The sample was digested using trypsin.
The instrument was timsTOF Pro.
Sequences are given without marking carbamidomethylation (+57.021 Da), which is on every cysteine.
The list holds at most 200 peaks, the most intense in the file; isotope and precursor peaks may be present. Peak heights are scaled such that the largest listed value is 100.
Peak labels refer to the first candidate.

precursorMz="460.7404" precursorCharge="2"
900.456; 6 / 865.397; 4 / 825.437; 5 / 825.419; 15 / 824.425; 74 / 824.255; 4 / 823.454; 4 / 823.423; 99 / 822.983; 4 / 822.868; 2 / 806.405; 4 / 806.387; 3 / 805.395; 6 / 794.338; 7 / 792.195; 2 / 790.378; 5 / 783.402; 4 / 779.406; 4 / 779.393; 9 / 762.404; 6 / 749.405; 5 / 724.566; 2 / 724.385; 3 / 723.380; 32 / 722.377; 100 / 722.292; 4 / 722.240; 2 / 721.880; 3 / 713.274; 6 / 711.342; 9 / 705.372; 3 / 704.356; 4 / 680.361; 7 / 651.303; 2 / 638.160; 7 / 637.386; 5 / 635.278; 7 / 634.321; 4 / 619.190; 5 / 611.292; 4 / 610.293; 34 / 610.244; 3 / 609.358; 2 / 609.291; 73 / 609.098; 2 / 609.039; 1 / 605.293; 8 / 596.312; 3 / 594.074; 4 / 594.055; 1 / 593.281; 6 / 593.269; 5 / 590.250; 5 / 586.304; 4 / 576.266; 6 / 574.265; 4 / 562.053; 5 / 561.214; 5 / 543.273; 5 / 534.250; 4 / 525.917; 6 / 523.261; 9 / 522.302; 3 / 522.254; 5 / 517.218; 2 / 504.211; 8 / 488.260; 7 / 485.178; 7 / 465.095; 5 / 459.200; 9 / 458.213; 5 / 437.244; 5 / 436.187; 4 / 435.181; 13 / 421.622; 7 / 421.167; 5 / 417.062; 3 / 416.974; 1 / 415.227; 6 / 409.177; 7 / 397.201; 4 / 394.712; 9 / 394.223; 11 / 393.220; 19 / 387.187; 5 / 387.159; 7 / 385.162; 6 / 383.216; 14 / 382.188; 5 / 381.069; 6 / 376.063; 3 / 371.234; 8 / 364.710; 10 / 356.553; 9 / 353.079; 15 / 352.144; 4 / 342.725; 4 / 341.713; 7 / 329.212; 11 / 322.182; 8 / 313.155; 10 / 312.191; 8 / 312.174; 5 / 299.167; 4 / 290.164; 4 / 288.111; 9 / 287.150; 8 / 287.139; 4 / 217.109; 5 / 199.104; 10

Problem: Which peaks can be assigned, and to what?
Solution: y2 = 322.18, y3 = 393.22, y4 = 522.25, y5 = 609.29, y6 = 722.38, y7 = 823.42, b2 = 199.10, b3 = 312.19, y6-H2O = 704.36, y7-H2O = 805.40, y7-NH3 = 806.39, int(SEAF) = 435.18, y3 isotope = 394.22, int(SEAF) isotope = 436.19, y5 isotope = 610.29, y5 2nd isotope = 611.29, y6 isotope = 723.38, y6 2nd isotope = 724.39, y7-H2O isotope = 806.41, y7 isotope = 824.43

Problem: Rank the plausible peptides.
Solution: PTLSEAFR, 0.95

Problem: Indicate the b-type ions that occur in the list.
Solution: b2 and b3.

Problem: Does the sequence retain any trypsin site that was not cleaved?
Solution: It has none.